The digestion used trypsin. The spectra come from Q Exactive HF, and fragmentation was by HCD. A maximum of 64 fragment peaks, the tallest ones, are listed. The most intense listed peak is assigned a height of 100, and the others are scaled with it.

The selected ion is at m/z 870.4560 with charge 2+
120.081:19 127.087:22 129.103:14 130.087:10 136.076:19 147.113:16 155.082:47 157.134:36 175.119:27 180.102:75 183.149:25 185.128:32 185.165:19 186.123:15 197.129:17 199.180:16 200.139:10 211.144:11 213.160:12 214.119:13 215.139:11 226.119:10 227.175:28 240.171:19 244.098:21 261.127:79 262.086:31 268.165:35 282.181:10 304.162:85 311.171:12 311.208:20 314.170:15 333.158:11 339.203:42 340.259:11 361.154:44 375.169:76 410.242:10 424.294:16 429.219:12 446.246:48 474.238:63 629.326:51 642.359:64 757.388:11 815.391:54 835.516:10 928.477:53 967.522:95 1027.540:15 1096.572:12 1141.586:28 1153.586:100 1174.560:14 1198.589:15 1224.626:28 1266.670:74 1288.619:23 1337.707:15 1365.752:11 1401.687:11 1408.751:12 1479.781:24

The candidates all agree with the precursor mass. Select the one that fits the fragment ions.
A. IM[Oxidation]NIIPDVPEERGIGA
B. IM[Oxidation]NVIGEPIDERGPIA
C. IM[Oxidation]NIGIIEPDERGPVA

(B)
The number of matched b and y ions is 4 for A, 10 for B and 4 for C.

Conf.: firm
Peaks accounted for: 185.13: y(2)-H2O; 197.13: b(2)-CH4SO; 261.13: b(2); 268.17: int. GPI; 282.18: y(3)-H2O; 311.17: b(3)-CH4SO; 339.20: y(4)-H2O; 361.15: int. M[Oxidation]NV; 375.17: b(3); 410.24: b(4)-CH4SO; 446.25: a(4); 474.24: b(4); 642.36: y(6); 757.39: y(7); 967.52: y(9); 1096.57: y(10); 1153.59: y(11); 1266.67: y(12); 1479.78: y(14)